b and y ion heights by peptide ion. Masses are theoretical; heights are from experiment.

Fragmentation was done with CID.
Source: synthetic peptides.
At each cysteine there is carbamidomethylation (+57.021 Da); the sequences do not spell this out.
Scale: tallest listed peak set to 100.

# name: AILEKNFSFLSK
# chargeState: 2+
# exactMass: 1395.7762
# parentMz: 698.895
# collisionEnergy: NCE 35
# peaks
234.145, 6 [y(2)];
298.213, 8 [b(3)];
347.229, 21 [y(3)];
421.724, 8 [y(7)++];
427.255, 4 [b(4)];
485.771, 12 [y(8)++];
494.297, 12 [y(4)];
550.293, 9 [y(9)++];
555.350, 1 [b(5)];
581.329, 18 [y(5)];
582.327, 4 [b(10)++];
606.835, 100 [y(10)++];
625.843, 1 [b(11)++];
663.377, 6 [y(11)++];
669.393, 11 [b(6)];
728.398, 28 [y(6)];
816.461, 8 [b(7)];
842.441, 2 [y(7)];
903.493, 6 [b(8)];
970.536, 21 [y(8)];
1050.562, 5 [b(9)];
1099.578, 15 [y(9)];
1163.646, 11 [b(10)];
1212.662, 11 [y(10)];
1250.678, 7 [b(11)]
END

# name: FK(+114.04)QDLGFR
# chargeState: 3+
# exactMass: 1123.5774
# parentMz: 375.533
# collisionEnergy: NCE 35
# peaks
175.119, 15 [y(1)];
190.108, 4 [y(3)++];
246.650, 8 [y(4)++];
259.640, 3 [b(3)++];
304.164, 2 [y(5)++];
317.153, 13 [b(4)++];
322.187, 18 [y(2)];
379.209, 100 [y(3)];
390.214, 5 [b(2)];
402.206, 8 [b(6)++];
489.262, 2 [y(7)++];
492.293, 7 [y(4)];
518.272, 5 [b(3)];
607.320, 3 [y(5)];
633.299, 19 [b(4)];
746.383, 1 [b(5)]
END

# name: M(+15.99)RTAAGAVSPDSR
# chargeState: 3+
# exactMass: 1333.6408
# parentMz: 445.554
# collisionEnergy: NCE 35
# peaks
175.119, 3 [y(1)];
237.619, 15 [y(4)++];
262.151, 7 [y(2)];
281.135, 34 [y(5)++];
302.647, 1 [b(6)++];
330.669, 16 [y(6)++];
338.166, 26 [b(7)++];
366.188, 2 [y(7)++];
377.178, 6 [y(3)];
387.700, 100 [b(8)++];
394.698, 3 [y(8)++];
405.191, 1 [b(3)];
430.217, 3 [y(9)++];
431.216, 65 [b(9)++];
474.231, 57 [y(4)];
476.229, 3 [b(4)];
516.259, 2 [y(11)++];
537.256, 3 [b(11)++];
547.266, 4 [b(5)];
561.263, 88 [y(5)];
580.772, 6 [b(12)++];
594.310, 1 [y(12)++];
604.287, 4 [b(6)];
660.331, 11 [y(6)];
675.324, 31 [b(7)];
774.393, 14 [b(8)];
861.425, 3 [b(9)]
END

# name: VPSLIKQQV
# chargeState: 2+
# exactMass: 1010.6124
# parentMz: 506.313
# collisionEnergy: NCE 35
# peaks
197.128, 8 [b(2)];
284.160, 5 [b(3)];
364.737, 3 [y(6)++];
383.745, 8 [b(7)++];
397.245, 8 [b(4)];
408.253, 5 [y(7)++];
447.774, 10 [b(8)++];
456.779, 100 [y(8)++];
510.329, 3 [b(5)];
615.382, 21 [y(5)];
638.424, 5 [b(6)];
728.466, 8 [y(6)];
766.482, 8 [b(7)];
815.499, 26 [y(7)];
894.541, 3 [b(8)]
END

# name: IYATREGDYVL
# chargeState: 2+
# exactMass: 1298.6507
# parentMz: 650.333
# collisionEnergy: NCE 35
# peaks
231.170, 7 [y(2)];
277.155, 15 [b(2)];
348.192, 5 [b(3)];
367.695, 3 [b(6)++];
394.234, 4 [y(3)];
449.239, 3 [b(4)];
453.719, 5 [b(8)++];
476.740, 2 [y(8)++];
509.261, 4 [y(4)];
512.259, 8 [y(9)++];
535.251, 53 [b(9)++];
566.282, 3 [y(5)];
584.785, 100 [b(10)++];
593.791, 7 [y(10)++];
605.341, 17 [b(5)];
695.325, 6 [y(6)];
734.383, 7 [b(6)];
791.405, 6 [b(7)];
851.426, 5 [y(7)];
906.432, 14 [b(8)];
952.473, 10 [y(8)];
1023.511, 35 [y(9)];
1069.495, 43 [b(9)];
1168.563, 11 [b(10)]
END

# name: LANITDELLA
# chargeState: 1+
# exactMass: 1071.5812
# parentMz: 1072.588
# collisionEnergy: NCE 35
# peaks
628.330, 2 [b(6)];
757.373, 8 [b(7)];
870.457, 50 [b(8)];
983.541, 100 [b(9)]
END

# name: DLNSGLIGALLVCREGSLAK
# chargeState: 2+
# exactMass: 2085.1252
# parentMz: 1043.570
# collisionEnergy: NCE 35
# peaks
343.161, 2 [b(3)];
418.266, 2 [y(4)];
430.193, 1 [b(4)];
475.287, 8 [y(5)];
487.215, 4 [b(5)];
566.811, 1 [y(10)++];
600.299, 10 [b(6)];
604.330, 2 [y(6)];
658.871, 1 [y(12)++];
687.382, 4 [y(13)++];
713.383, 6 [b(7)];
743.924, 14 [y(14)++];
760.431, 11 [y(7)];
770.404, 5 [b(8)];
800.466, 5 [y(15)++];
806.430, 4 [b(15)++];
828.977, 14 [y(16)++];
834.941, 1 [b(16)++];
841.441, 9 [b(9)];
872.493, 14 [y(17)++];
878.457, 3 [b(17)++];
920.462, 43 [y(8)];
929.514, 20 [y(18)++];
934.999, 2 [b(18)++];
954.525, 10 [b(10)];
970.517, 6 [b(19)++];
986.056, 86 [y(19)++];
1019.530, 42 [y(9)];
1067.609, 4 [b(11)];
1132.614, 42 [y(10)];
1166.678, 4 [b(12)];
1245.698, 41 [y(11)];
1316.735, 17 [y(12)];
1326.709, 4 [b(13)];
1373.757, 100 [y(13)];
1482.810, 7 [b(14)];
1486.841, 32 [y(14)];
1599.925, 3 [y(15)];
1611.852, 13 [b(15)];
1656.947, 6 [y(16)];
1668.874, 3 [b(16)];
1743.979, 2 [y(17)];
1755.906, 5 [b(17)];
1868.990, 8 [b(18)];
1940.027, 3 [b(19)]
END

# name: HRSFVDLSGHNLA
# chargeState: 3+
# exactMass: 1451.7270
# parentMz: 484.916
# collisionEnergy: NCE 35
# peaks
314.172, 27 [b(5)++];
371.685, 100 [b(6)++];
413.706, 9 [y(8)++];
428.227, 82 [b(7)++];
454.241, 9 [y(4)];
463.241, 18 [y(9)++];
471.743, 36 [b(8)++];
511.262, 18 [y(5)];
568.783, 27 [b(10)++];
598.294, 55 [y(6)];
625.805, 64 [b(11)++];
627.336, 18 [b(5)];
682.347, 55 [b(12)++];
711.378, 18 [y(7)];
742.363, 9 [b(6)];
826.405, 9 [y(8)]
END